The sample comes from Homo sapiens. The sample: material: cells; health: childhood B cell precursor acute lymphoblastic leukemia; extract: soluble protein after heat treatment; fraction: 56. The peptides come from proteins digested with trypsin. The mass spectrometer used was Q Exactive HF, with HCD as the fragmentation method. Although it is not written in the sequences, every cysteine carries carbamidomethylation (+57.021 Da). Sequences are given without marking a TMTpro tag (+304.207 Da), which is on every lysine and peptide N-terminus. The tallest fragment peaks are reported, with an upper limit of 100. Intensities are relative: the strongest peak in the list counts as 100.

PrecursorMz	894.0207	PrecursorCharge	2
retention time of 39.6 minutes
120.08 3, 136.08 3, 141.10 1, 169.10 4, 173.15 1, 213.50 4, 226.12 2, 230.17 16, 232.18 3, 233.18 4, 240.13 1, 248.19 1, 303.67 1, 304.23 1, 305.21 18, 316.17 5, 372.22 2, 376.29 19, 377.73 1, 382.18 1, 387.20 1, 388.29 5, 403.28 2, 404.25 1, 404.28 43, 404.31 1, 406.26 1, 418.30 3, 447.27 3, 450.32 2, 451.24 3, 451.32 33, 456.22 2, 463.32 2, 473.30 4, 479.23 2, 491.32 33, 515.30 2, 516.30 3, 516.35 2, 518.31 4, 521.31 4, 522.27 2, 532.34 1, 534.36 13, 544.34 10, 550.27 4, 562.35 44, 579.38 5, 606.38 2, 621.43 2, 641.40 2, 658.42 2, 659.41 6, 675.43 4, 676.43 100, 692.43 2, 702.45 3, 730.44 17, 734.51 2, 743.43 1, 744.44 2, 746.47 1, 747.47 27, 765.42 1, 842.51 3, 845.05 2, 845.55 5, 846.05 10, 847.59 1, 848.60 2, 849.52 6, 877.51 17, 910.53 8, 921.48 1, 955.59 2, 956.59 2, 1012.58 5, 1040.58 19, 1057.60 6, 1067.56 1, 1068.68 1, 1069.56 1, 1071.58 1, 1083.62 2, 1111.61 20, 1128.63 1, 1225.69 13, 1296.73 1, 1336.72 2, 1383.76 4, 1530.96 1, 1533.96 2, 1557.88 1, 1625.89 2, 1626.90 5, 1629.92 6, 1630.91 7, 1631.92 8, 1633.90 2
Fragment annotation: y1 at 451.32, y2 at 579.38, y3 at 676.43, y4 at 747.47, y5 at 910.53, y6 at 1057.60, y7 at 1128.63, y8 at 1225.69, y9 at 1296.73, y10 at 1383.76, b1 at 404.28, b2 at 491.32, b3 at 562.35, b4 at 659.41, b5 at 730.44, b6 at 877.51, b7 at 1040.58, b8 at 1111.61, b10 at 1336.72, y3-H2O at 658.42, b2-H2O at 473.30, b3-H2O at 544.34, b4-H2O at 641.40, a1 at 376.29, a2 at 463.32, a3 at 534.36, a5 at 702.45, a6 at 849.52, a7 at 1012.58, a8 at 1083.62, internal-AP-CO at 141.10, internal-AP at 169.10, internal-PQ at 226.12, internal-APA at 240.13, internal-PAF at 316.17, internal-AFY at 382.18, internal-APAF at 387.20, internal-PAFY at 479.23, internal-PAFYA at 550.27, immonium F at 120.08, immonium Y at 136.08, tag ion at 305.21
Peptide: VSAPAFYAPQK - near certain
Modifications: only the fixed ones
Molecular formula: C72[13C]14H133N15[15N]4O21
Monoisotopic mass: 1786.0275 Da
Share of listed intensity explained: 76%
Cleavages seen: 10 of 10
Observed mass: 1786.027 Da
Specificity: one end was not made by the enzyme
Stretches of unproven order: none